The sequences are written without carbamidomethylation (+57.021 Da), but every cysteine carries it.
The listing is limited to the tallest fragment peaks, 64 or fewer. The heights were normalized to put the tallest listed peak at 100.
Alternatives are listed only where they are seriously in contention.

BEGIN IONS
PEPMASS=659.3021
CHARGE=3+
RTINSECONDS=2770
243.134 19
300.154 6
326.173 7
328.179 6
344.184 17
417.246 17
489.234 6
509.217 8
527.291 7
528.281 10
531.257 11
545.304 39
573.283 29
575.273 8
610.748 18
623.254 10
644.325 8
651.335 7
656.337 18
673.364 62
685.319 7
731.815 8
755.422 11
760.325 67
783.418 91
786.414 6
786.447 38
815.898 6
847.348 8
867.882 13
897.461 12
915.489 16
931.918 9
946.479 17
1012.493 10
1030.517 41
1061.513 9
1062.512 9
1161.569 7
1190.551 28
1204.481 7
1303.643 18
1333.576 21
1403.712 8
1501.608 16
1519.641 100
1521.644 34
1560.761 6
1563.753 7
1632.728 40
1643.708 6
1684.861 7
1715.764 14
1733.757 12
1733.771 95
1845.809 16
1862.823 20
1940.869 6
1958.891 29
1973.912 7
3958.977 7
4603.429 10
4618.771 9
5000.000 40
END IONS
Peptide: LETLGELMNQSHNSCSR
Assignment confidence: 0.99
PTMs: only the fixed ones
Chemical formula: C78H130N26O30S2
Calculated mass: 1974.8888 Da
Mass error: -2.2 ppm
Share of listed intensity explained: 40%
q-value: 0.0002
Measured neutral mass: 1974.884 Da
Assigned peaks: 509.217 y4; 623.254 y5; 760.325 y6; 847.348 y7; 610.748 y10^2; 1333.576 y11; 731.815 y12^2; 1519.641 y13; 1632.728 y14; 1733.771 y15; 1862.823 y16; 931.918 y16^2; 243.134 b2; 344.184 b3; 1501.608 y13-H2O; 1715.764 y15-H2O; 1845.809 y16-NH3; 326.173 b3-H2O; 300.154 internal LGE

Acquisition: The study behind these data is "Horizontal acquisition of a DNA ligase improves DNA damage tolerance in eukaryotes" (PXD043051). Species of origin: Adineta vaga. Sample details: material: whole animal soluble protein extract. Protease for the digest: trypsin. Spectra from timsTOF Pro.